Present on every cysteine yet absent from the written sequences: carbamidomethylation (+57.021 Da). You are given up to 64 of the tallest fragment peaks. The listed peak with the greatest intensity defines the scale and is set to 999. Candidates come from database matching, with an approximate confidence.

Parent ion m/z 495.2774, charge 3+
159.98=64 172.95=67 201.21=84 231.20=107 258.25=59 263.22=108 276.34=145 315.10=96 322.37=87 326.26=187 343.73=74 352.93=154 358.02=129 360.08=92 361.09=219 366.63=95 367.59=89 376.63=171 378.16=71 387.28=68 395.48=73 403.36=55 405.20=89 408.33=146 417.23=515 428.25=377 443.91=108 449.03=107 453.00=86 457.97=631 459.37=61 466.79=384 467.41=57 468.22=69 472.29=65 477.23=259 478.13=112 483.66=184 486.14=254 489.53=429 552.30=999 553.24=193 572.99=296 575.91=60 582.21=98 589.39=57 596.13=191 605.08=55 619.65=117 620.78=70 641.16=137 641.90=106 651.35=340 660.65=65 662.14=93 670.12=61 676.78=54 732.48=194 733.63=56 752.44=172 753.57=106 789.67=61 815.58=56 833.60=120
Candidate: LAHPLSLTVFEEK
How sure: almost certain
Theoretical neutral mass: 1482.8082 Da
Precursor mass error: +1.4 ppm
Bonds covered: 6 of 12
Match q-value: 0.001
Precursor neutral mass: 1482.810 Da
Peak annotations:
159.98=64 [unassigned] 172.95=67 [unassigned] 201.21=84 [unassigned] 231.20=107 [unassigned] 258.25=59 [y2-H2O] 263.22=108 [unassigned] 276.34=145 [y2] 315.10=96 [unassigned] 322.37=87 [b3] 326.26=187 [y5++] 343.73=74 [unassigned] 352.93=154 [unassigned] 358.02=129 [b7-H2O++] 360.08=92 [unassigned] 361.09=219 [unassigned] 366.63=95 [unassigned] 367.59=89 [unassigned] 376.63=171 [y6++] 378.16=71 [unassigned] 387.28=68 [y3-H2O] 395.48=73 [unassigned] 403.36=55 [unassigned] 405.20=89 [y3] 408.33=146 [b8-H2O++] 417.23=515 [b8++] 428.25=377 [unassigned] 443.91=108 [unassigned] 449.03=107 [unassigned] 453.00=86 [unassigned] 457.97=631 [y12+++ or b9-H2O++] 459.37=61 [unassigned] 466.79=384 [b9++] 467.41=57 [unassigned] 468.22=69 [unassigned] 472.29=65 [unassigned] 477.23=259 [unassigned] 478.13=112 [unassigned] 483.66=184 [unassigned] 486.14=254 [unassigned] 489.53=429 [p-H2O+++] 552.30=999 [y4] 553.24=193 [y4 isotope] 572.99=296 [y10-H2O++] 575.91=60 [unassigned] 582.21=98 [y10++] 589.39=57 [unassigned] 596.13=191 [unassigned] 605.08=55 [b11++] 619.65=117 [unassigned] 620.78=70 [unassigned] 641.16=137 [unassigned] 641.90=106 [unassigned] 651.35=340 [y5] 660.65=65 [unassigned] 662.14=93 [unassigned] 670.12=61 [unassigned] 676.78=54 [unassigned] 732.48=194 [b7] 733.63=56 [b7 isotope] 752.44=172 [y6] 753.57=106 [y6 isotope] 789.67=61 [unassigned] 815.58=56 [b8-H2O] 833.60=120 [b8]

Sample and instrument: The sample: organism: Grouper iridovirus; grouper (host cells); strain: grouper kidney (GK) cell line; material: culture supernatant (secretome); treatment: Grouper iridovirus infection; dose: MOI 0.1; time: 24 hours post infection; extract: 0.1 µm filtered, 3 kDa concentrated supernatant proteins. Digestion of the proteins employed trypsin. Instrument used: LTQ Orbitrap Velos. Fragmentation used: CID. Fragment m/z values are accurate only to about 0.5.